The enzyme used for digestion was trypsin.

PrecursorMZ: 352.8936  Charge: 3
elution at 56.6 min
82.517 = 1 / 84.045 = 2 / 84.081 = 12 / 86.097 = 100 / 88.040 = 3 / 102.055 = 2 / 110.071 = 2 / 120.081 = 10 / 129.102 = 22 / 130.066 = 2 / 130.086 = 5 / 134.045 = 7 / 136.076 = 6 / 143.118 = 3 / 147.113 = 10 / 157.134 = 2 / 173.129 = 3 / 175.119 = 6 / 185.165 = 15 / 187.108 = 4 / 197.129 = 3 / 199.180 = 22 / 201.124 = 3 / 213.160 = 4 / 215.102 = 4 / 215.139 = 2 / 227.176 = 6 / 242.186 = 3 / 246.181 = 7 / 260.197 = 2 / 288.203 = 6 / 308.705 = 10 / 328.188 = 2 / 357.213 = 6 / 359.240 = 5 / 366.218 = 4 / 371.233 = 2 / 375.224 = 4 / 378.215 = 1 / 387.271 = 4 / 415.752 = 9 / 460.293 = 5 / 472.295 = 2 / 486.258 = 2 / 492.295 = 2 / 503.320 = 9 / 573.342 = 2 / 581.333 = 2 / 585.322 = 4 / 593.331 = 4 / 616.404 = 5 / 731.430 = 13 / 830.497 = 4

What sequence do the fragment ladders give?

The 3+ precursor at m/z 352.8936 corresponds to a neutral mass of 1055.659 Da.

We read the y series from the C-terminus, starting from water plus a proton (19.018):
y1 147.113: +128.095 = K
y2 246.181: +99.068 = V
y3 375.224: +129.043 = E
y4 503.320: +128.096 = K
y5 616.404: +113.084 = L/I
y6 731.430: +115.026 = D
y7 830.497: +99.067 = V
End of the y ladder to MH+: 226.17 = tentatively L/I + L/I

Sequence with mass gaps: [226.17 Da]VDLKEVK. Any L could be I.

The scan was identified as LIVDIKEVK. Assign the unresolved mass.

226.17 = LI (calculated 226.168)
The peptide's calculated mass is 1055.659 Da.

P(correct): 99%
Interpreted peaks: y1 (147.113), y2 (246.181), y3 (375.224), y4 (503.320), y5 (616.404), y5^2+ (308.705), y6 (731.430), y6^2+ (366.218), y7 (830.497), y7^2+ (415.752), y8^2+ (472.295), b2 (227.176), y1-H2O (129.102), y1-NH3 (130.086), y3-H2O (357.213), a2 (199.180), internal IV-CO (185.165), internal VD-CO (187.108), internal IV (213.160), internal VD (215.102), internal IK (242.186), internal IVD (328.188), internal DIKE (486.258), imm(E-H2O) (84.045), imm(K-NH3) (84.081), imm(L/I) (86.097), imm(D) (88.040), imm(E) (102.055)